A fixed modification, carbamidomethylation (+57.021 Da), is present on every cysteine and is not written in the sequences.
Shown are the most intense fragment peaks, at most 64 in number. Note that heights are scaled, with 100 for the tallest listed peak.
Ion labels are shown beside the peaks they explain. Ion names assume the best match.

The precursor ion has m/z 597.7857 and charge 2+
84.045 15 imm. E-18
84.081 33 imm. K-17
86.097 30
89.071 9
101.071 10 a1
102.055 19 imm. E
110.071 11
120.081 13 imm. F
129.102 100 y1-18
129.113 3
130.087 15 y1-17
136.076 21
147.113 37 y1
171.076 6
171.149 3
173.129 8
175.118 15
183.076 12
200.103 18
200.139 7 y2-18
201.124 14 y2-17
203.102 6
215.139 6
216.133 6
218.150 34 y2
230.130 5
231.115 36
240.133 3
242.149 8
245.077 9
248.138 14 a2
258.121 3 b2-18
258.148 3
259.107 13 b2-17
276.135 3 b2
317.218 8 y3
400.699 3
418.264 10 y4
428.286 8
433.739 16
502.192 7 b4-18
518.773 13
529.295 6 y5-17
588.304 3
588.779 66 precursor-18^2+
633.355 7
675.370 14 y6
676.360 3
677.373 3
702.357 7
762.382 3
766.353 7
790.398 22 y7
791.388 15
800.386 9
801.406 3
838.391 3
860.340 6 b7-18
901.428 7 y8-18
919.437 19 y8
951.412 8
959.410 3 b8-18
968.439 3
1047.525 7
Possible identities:
- QFEDEQTVAK (0.99)
Modifications: none
Theoretical neutral mass: 1193.5564 Da
Precursor error: +0.3 ppm
Share of listed intensity explained: 60%
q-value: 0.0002
Measured neutral mass: 1193.557 Da
Residues the ladder does not order: Q1-F2, E5-Q6

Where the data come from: The digest was prepared with trypsin.